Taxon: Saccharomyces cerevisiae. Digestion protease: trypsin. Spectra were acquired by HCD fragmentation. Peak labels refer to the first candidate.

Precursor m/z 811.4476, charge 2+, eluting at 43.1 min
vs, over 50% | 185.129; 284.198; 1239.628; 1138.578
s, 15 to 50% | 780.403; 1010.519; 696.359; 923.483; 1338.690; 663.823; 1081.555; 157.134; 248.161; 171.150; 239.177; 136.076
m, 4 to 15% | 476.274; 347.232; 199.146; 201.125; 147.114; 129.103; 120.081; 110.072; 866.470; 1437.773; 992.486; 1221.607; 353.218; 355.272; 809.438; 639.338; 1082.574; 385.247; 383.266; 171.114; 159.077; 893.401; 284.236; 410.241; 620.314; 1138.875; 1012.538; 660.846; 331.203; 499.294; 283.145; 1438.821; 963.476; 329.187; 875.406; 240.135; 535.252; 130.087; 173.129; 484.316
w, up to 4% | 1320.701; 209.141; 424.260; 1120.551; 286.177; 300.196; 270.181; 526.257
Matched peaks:
185.129,b2+
284.198,b3+
1239.628,y13+
1138.578,y12+
1010.519,y10+
696.359,y6+
923.483,y9+
1338.690,y14+
1081.555,y11+
157.134,a2+
248.161,y2+
171.150,int. VV-CO
136.076,imm(Y)
476.274,y4+
347.232,y3+
199.146,int. VV
201.125,int. VT
147.114,y1+
129.103,y1-H2O+
866.470,y8+
1437.773,y15+
1221.607,y13-H2O+
355.272,a4+
809.438,y7+
639.338,y5+
383.266,b4+
171.114,int. AV
159.077,int. TG
620.314,y13++
660.846,y14-H2O++
130.087,y1-NH3+
173.129,int. VT-CO
484.316,b5+
270.181,int. AVV
Sequence: IAVVTGASGGIGYEVTK
Confidence in the match: confident, 99%
Elemental formula: C72H120N18O24
Cleavages seen: 15 of 16
Source protein: NADPH-dependent 1-acyldihydroxyacetone phosphate reductase (AYR1, P40471)
Taxon: Saccharomyces cerevisiae
Measured neutral mass: 1620.881 Da
Residues whose order the peaks leave open: I1-A2